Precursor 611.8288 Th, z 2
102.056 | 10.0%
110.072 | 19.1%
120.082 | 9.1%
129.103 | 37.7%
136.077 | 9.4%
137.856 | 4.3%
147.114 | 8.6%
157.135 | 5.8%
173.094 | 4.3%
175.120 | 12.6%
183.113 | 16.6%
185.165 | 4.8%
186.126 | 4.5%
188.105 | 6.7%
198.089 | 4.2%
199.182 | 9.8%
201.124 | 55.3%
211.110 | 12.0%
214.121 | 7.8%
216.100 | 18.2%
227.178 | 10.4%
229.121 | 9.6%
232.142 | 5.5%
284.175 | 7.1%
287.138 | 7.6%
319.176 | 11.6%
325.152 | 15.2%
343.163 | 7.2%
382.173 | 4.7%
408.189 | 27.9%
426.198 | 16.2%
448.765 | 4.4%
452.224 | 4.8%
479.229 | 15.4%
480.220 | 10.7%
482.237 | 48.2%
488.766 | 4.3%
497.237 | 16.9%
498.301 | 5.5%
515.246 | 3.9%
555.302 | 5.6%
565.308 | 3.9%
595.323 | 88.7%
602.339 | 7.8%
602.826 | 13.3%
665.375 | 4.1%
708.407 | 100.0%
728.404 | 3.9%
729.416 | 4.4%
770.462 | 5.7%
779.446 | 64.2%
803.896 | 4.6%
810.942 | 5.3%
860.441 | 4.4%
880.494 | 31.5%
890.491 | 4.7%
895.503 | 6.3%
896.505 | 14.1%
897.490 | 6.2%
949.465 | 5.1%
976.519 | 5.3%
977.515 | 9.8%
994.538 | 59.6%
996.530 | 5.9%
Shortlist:
1. EVNTAIIYSGR	99%
Modified residues: none | Chemical formula: C53H87N15O18 | Monoisotopic mass: 1221.6354 Da | Precursor mass error: +6.3 ppm | Bonds covered: 9 of 10 | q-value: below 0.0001 | Stretches of unproven order: E1-V2
Interpreted peaks: 175.120 y1, 232.142 y2, 319.176 y3, 482.237 y4, 595.323 y5, 708.407 y6, 779.446 y7, 880.494 y8, 994.538 y9, 229.121 b2, 343.163 b3, 515.246 b5, 976.519 y9-H2O, 977.515 y9-NH3, 488.766 y9-H2O^2, 211.110 b2-H2O, 325.152 b3-H2O, 426.198 b4-H2O, 497.237 b5-H2O, 102.056 a1, 201.124 a2, 602.826 precursor-H2O^2, 173.094 TA internal, 186.126 VN-CO internal, 188.105 NT-CO internal, 198.089 NT-H2O internal, 199.182 II-CO internal, 214.121 VN internal, 216.100 NT internal, 227.178 II internal, 287.138 NTA internal, 136.077 immonium Y

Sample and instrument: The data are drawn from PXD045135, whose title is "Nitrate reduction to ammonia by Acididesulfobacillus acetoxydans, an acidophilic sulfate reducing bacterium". The origin of the sample is Acididesulfobacillus acetoxydans. Recorded for this sample: strain: DSM 29876; material: cells; medium: anoxic basal medium with glycerol and yeast extract; time: mid-exponential phase; treatment: nitrate as electron acceptor (20 mM nitrate). The proteins were cleaved with trypsin. Mass spectrometer Orbitrap Exploris 480, fragmentation HCD.